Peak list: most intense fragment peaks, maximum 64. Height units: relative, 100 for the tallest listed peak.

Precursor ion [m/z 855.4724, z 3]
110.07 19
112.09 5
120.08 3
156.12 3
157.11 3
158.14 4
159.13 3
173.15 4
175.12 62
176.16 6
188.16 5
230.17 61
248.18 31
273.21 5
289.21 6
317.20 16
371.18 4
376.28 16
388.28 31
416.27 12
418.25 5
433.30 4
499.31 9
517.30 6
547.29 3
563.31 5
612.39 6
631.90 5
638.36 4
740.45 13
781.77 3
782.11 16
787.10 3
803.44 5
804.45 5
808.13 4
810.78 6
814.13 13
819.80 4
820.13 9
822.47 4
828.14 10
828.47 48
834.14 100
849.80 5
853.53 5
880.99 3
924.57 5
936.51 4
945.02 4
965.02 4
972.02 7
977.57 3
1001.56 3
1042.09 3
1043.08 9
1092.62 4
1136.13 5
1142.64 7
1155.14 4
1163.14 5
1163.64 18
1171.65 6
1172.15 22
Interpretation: [+229.1629]-SVM[+15.9949]LQIAATELEK[+229.1629]EESRR 99%
Mods: a TMT 6/10/11-plex tag on the N-terminus, oxidation on M3 and a TMT 6/10/11-plex tag on K13 | Elemental formula: C103[13C]8H192N28[15N]2O36S | Monoisotopic mass: 2563.4045 Da | Mass error: -3.6 ppm | Residues whose order the peaks leave open: I6-E10, L11-E12, K13-E14, S16-R17
Peak labels:
110.07 19 unassigned
112.09 5 imm(R-NH3)
120.08 3 unassigned
156.12 3 unassigned
157.11 3 y1-H2O
158.14 4 unassigned
159.13 3 unassigned
173.15 4 unassigned
175.12 62 y1
176.16 6 unassigned
188.16 5 unassigned
230.17 61 tag ion
248.18 31 unassigned
273.21 5 unassigned
289.21 6 a1
317.20 16 b1
371.18 4 unassigned
376.28 16 unassigned
388.28 31 a2
416.27 12 b2
418.25 5 y3
433.30 4 unassigned
499.31 9 b3-CH4SO
517.30 6 y6++
547.29 3 y4
563.31 5 b3
612.39 6 b4-CH4SO
631.90 5 unassigned
638.36 4 y8++
740.45 13 b5-CH4SO
781.77 3 unassigned
782.11 16 unassigned
787.10 3 unassigned
803.44 5 unassigned
804.45 5 b5
808.13 4 unassigned
810.78 6 unassigned
814.13 13 unassigned
819.80 4 unassigned
820.13 9 unassigned
822.47 4 unassigned
828.14 10 unassigned
828.47 48 unassigned
834.14 100 parent-CH4SO+++
849.80 5 parent-NH3+++
853.53 5 b6-CH4SO
880.99 3 y13++
924.57 5 b7-CH4SO
936.51 4 y14-NH3++
945.02 4 y14++
965.02 4 unassigned
972.02 7 unassigned
977.57 3 unassigned
1001.56 3 y15++
1042.09 3 unassigned
1043.08 9 unassigned
1092.62 4 unassigned
1136.13 5 unassigned
1142.64 7 b9-H2O
1155.14 4 unassigned
1163.14 5 unassigned
1163.64 18 unassigned
1171.65 6 unassigned
1172.15 22 unassigned

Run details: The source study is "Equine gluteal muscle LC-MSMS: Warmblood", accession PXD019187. The analysed material came from Equus caballus. Experimental condition: strain: Warmblood; material: gluteus medius muscle; mixed groups: myofibrillar myopathy and control horses in one TMT10 set; extract: RIPA buffer protein extract, tryptic peptides. Digestion enzyme: trypsin. Instrument | Q Exactive HF.